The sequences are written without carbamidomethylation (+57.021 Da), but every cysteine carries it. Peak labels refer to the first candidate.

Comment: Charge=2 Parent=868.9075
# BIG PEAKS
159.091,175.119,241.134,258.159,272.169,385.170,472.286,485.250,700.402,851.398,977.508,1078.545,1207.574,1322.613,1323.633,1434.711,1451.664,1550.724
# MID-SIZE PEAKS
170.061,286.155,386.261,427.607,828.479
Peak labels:
- y1 +R, 175.119
- y2 +P, 272.169
- y4 +SI, 472.286
- y6 +EV, 700.402
- y8 +NY, 977.508
- y9 +T, 1078.545
- y10 +E, 1207.574
- y11 +D, 1322.613
- y12 +E, 1451.664
- y13 +V, 1550.724
- b2 +WV, 286.155
- a2, 258.159
- imm(W), 159.091
Sequences that fit:
1. WVEDETNYEVSIPR [99%]
Modified residues: none
Theoretical neutral mass: 1735.8053 Da
Explained intensity: 62%
Bonds covered: 10 of 13
Protein match: tRNA(Ile)-lysidine synthase (tilS, O67728)
Residues: 188-201
Species: Aquifex aeolicus
Neutral mass: 1735.800 Da
Order not shown by the fragments: N7-Y8, E9-V10, S11-I12

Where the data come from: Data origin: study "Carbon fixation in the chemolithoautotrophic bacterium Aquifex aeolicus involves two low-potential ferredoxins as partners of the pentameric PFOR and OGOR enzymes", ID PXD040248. The sample under study is from Aquifex aeolicus. Sample conditions: strain: VF5; material: cells; medium: SME mineral medium with thiosulfate under H2/CO2; time: late exponential phase; extract: total protein extract (5% SDS), S-Trap digestion. Digestion enzyme: trypsin. Peptides were fragmented with HCD and the spectra were recorded on Q Exactive.